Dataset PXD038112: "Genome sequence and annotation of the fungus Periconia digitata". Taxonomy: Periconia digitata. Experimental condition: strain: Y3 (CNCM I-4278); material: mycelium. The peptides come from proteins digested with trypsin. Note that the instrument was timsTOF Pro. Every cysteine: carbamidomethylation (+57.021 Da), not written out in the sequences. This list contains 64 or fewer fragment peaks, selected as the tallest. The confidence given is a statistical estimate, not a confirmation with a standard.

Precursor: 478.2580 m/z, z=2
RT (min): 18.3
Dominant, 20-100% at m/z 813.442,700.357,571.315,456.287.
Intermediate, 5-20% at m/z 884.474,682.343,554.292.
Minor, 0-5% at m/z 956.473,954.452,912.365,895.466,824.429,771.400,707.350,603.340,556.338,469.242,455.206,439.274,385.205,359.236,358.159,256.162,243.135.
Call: AALEDPALR, 99%
Mods: none
Elemental formula: C41H70N12O14
Theoretical neutral mass: 954.5134 Da
Precursor error: -12.5 ppm
Explained intensity: 94%
Bond coverage: 6 of 8
Protein match: PPM-type phosphatase domain-containing protein (PDIGIT_LOCUS11490, A0A9W4XXS0)
Location: 240-248
Taxon: Periconia digitata
Neutral mass: 954.501 Da
Residues the ladder does not order: A7-R9
Peak identities:
y3 359.236
y4 456.287
y5 571.315
y6 700.357
y7 813.442
y8 884.474
b3 256.162
b4 385.205
y5-NH3 554.292
y6-H2O 682.343
int LED 358.159
int LEDP 455.206